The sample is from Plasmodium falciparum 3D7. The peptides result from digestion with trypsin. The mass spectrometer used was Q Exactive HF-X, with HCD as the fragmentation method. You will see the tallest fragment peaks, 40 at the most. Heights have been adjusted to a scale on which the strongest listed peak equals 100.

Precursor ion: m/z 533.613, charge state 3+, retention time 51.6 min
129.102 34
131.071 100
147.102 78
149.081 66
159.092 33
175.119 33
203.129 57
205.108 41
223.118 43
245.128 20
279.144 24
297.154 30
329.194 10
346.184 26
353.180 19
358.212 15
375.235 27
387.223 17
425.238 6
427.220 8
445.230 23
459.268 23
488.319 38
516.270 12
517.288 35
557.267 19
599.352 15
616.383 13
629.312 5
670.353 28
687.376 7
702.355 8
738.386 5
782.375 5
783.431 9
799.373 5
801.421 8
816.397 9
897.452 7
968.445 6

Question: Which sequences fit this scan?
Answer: N(deam)GRVEILNNELGNR
Match probability: 95%

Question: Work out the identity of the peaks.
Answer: 175.119 (y1+), 346.184 (y3+), 459.268 (y4+), 557.267 (b5+), 670.353 (b6+), 702.355 (y6+), 783.431 (b7+), 799.373 (y7-NH3+), 816.397 (y7+)

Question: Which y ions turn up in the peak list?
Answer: y1, y3, y4, y6 and y7.